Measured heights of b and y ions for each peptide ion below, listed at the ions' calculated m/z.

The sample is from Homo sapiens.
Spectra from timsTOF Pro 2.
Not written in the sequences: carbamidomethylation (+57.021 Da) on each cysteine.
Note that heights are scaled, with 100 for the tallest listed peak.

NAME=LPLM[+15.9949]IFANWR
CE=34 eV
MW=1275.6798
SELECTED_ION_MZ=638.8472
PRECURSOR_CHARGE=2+
#m/z (Th),I(rel),assignment
693.35,100.0,y(5)+
953.47,81.8,y(7)+
1066.55,75.4,y(8)+
546.28,74.3,y(4)+
361.20,69.0,y(2)+
471.26,65.8,b(4)+
324.23,64.2,b(3)+
916.50,64.2,b(8)+
1163.60,55.6,y(9)+
475.24,54.5,y(3)+
806.43,41.2,y(6)+
END

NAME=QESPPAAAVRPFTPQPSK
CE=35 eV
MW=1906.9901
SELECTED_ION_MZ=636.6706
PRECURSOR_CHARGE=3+
#m/z (Th),I(rel),assignment
331.20,100.0,y(3)+
782.44,63.6,y(15)++
733.91,57.3,y(14)++
649.86,57.0,y(12)++
459.26,54.5,y(4)+
890.47,51.4,y(17)++
345.14,50.3,b(3)+
725.38,49.7,b(14)++
901.48,49.0,y(8)+
258.11,44.1,b(2)+
556.31,43.7,y(5)+
825.95,41.3,y(16)++
1449.75,29.0,b(14)+
1057.58,28.3,y(9)+
804.43,24.1,y(7)+
752.36,17.8,b(8)+
626.33,12.2,b(12)++
END

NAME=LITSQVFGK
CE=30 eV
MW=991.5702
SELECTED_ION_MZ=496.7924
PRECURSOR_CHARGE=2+
#m/z (Th),I(rel),assignment
766.41,100.0,y(7)+
665.36,44.9,y(6)+
879.49,28.2,y(8)+
578.33,25.9,y(5)+
328.22,15.6,b(3)+
351.20,13.9,y(3)+
227.18,9.0,b(2)+
846.47,8.8,b(8)+
450.27,6.0,y(4)+
END

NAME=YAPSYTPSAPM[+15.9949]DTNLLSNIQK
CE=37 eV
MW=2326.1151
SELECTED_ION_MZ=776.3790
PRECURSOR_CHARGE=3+
#m/z (Th),I(rel),assignment
695.36,100.0,y(12)++
683.30,61.7,b(6)+
774.39,61.7,y(14)++
419.19,54.5,b(4)+
780.36,54.2,b(7)+
275.17,52.7,y(2)+
873.44,52.4,y(16)++
702.41,51.0,y(6)+
388.26,50.0,y(3)+
589.33,48.3,y(5)+
573.31,47.2,y(10)++
502.30,40.7,y(4)+
938.43,37.6,b(9)+
815.50,31.0,y(7)+
1047.01,28.6,y(19)++
582.26,24.8,b(5)+
1145.62,22.8,y(10)+
929.54,20.0,y(8)+
1389.70,19.0,y(12)+
822.92,18.3,y(15)++
1292.65,3.4,y(11)+
END

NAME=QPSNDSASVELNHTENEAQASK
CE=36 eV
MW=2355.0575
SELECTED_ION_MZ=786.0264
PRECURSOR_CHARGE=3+
#m/z (Th),I(rel),assignment
785.38,100.0,y(14)++
690.31,90.5,b(13)++
1105.48,87.8,b(21)++
614.78,84.7,y(11)++
907.93,80.4,y(17)++
735.84,79.3,y(13)++
965.44,67.7,y(18)++
828.89,66.7,y(15)++
864.41,60.8,y(16)++
1022.46,54.5,y(19)++
671.32,50.2,y(12)++
787.32,37.0,b(8)+
END

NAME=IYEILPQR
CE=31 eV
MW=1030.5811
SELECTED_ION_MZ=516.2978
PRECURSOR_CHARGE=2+
#m/z (Th),I(rel),assignment
755.44,100.0,y(6)+
513.31,60.1,y(4)+
406.20,59.4,b(3)+
626.40,50.3,y(5)+
400.23,42.1,y(3)+
918.50,42.1,y(7)+
END